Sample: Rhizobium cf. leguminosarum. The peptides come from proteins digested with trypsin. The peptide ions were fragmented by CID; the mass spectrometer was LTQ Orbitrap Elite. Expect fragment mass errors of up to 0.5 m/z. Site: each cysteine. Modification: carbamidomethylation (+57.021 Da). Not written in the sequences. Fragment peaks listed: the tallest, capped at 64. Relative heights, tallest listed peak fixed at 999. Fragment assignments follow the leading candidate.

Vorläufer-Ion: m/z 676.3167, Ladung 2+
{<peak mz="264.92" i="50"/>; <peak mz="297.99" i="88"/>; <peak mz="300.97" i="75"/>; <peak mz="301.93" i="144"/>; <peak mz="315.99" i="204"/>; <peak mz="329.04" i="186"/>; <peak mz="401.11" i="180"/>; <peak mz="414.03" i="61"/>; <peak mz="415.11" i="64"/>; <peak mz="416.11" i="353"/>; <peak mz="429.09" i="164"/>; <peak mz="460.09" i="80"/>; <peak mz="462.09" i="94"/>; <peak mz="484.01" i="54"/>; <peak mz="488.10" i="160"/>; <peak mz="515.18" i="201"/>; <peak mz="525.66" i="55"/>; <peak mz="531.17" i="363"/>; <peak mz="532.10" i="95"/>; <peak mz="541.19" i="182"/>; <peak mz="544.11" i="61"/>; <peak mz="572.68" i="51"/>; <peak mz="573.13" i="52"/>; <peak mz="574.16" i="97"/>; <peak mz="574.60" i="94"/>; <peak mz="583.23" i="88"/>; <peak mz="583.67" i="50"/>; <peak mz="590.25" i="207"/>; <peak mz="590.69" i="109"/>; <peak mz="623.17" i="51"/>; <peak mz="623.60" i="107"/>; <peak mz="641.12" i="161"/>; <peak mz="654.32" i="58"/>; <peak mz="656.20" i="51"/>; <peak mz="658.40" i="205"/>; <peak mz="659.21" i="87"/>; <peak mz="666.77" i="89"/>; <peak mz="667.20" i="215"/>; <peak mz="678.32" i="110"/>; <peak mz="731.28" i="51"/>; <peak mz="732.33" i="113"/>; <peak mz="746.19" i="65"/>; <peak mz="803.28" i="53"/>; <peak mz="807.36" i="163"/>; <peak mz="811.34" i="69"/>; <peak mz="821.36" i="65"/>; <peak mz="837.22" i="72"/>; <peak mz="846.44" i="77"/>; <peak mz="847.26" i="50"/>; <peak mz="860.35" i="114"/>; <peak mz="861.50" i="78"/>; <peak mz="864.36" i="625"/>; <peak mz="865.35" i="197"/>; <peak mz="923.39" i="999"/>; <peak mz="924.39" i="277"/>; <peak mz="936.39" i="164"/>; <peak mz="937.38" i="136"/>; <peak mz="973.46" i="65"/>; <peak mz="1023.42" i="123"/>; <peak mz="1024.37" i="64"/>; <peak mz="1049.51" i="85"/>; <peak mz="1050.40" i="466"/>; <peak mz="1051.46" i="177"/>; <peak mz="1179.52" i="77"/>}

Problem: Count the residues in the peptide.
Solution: Number of residues: 12.

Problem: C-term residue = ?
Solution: Arginine, symbol R.

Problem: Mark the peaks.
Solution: 329.04 (y3); 416.11 (y4); 515.18 (y5); 678.32 (y6); 807.36 (y7); 864.36 (y8); 1050.40 (y9); 525.66 (y9(2+)); 1179.52 (y10); 590.25 (y10(2+)); 301.93 (b3); 488.10 (b4); 837.22 (b7); 936.39 (b8); 1023.42 (b9); 846.44 (y8-H2O); 656.20 (b6-H2O); 460.09 (a4); 667.20 (prec-H2O(2+)); 865.35 (y8 iso1); 1024.37 (b9 iso1); 1051.46 (y9 iso1)

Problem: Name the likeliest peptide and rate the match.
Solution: TAEWGEYVSGPR
Match confidence: near certain
Could also be: nothing close

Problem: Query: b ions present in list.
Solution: b3, b4, b7, b8 and b9.